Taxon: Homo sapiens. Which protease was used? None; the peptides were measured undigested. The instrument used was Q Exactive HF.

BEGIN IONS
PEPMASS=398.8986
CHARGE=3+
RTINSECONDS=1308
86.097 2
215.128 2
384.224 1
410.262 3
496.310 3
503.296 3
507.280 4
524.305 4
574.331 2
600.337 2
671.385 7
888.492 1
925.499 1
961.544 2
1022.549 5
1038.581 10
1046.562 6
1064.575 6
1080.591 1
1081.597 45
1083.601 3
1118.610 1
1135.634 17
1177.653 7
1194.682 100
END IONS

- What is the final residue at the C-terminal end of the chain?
  Leucine or isoleucine, i.e. L/I.

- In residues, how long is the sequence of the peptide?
  The peptide has 11 residues.

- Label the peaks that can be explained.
  * 503.30 = y(5)
* 574.33 = y(6) +A
* 671.39 = y(7) +P
* 1038.58 = y(10) +PRN
* 410.26 = b(3) +RPR
* 524.31 = b(4) +N
* 215.13 = y(4)-NH3++
* 507.28 = b(4)-NH3
* 888.49 = b(8)-NH3
* 1046.56 = b(10)-NH3
* 496.31 = a(4)
* 1194.68 = precursor
* 86.10 = L/I immonium

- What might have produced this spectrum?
  RPRNPAGRTGL - 0.99